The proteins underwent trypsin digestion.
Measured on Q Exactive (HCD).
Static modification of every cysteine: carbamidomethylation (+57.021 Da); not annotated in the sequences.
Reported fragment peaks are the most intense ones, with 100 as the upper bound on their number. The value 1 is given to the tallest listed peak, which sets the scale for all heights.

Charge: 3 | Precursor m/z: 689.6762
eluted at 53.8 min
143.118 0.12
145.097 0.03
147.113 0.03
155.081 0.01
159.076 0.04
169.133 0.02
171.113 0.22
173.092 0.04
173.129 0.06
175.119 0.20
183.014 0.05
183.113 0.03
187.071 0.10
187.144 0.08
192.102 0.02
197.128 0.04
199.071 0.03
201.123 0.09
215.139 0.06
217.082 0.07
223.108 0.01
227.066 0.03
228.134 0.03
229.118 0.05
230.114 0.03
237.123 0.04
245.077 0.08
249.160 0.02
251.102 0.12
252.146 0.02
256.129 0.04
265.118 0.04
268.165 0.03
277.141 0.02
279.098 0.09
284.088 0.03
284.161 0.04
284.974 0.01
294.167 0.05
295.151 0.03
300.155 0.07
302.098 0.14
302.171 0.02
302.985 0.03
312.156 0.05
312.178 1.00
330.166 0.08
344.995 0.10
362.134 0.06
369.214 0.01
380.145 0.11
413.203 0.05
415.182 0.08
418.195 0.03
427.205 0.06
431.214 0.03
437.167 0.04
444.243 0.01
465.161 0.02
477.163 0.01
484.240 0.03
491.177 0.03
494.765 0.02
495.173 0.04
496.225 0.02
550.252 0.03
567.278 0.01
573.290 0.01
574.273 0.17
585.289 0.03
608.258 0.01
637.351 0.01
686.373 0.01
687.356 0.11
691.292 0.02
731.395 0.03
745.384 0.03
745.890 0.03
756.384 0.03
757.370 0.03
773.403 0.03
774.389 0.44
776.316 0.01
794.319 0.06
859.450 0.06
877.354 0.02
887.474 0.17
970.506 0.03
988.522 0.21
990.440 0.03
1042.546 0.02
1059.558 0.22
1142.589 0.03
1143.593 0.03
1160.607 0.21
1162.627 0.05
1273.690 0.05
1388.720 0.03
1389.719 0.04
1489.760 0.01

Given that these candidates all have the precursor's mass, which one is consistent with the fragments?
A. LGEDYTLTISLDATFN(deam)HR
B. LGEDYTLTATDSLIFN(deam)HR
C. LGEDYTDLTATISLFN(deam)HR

Answer: C (LGEDYTDLTATISLFN(deam)HR). Count the b and y ions that match: 10 for A, 13 for B and 21 for C.

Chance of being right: 99%
Fragment assignments: y2 (312.18), y6 (774.39), y9 (1059.56), b2 (171.11), y10 (1160.61), y8 (988.52), y1 (175.12), y7 (887.47), y4 (574.27), internal GED (302.10), internal DY-CO (251.10), a2 (143.12), y5 (687.36), internal DYT (380.15), internal GE (187.07), internal IS (201.12), internal DY (279.10), internal LT-CO (187.14), internal ED (245.08), b4 (415.18), internal TDL (330.17), internal TD (217.08), b3 (300.16), y3 (427.21), internal LT (215.14), b7 (794.32), internal IS-CO (173.13), internal DYT-H2O (362.13), internal TDL-H2O (312.16), internal DL (229.12), y11 (1273.69), y2-H2O (294.17), internal YT (265.12), internal GE-CO (159.08), internal TIS-H2O (284.16), internal DYTD (495.17), internal YT-CO (237.12), y12 iso1 (1389.72), internal TA (173.09), internal LT-H2O (197.13), internal TA-CO (145.10), internal TD-H2O (199.07), y2-NH3 (295.15), internal ED-H2O (227.07), y6-H2O (756.38), b9-H2O (990.44), y12 (1388.72), y13(2+) iso1 (745.89), internal IS-H2O (183.11), y10-H2O iso1 (1143.59), y6-NH3 (757.37), internal TDLT (431.21), y10-H2O (1142.59), y8-H2O (970.51), internal GED-H2O (284.09), y13(2+) (745.38), internal GEDY (465.16), internal TIS (302.17), y8(2+) (494.77), internal TA-H2O (155.08), y11(2+) (637.35), b7-H2O (776.32), y13 (1489.76), y7(2+) (444.24)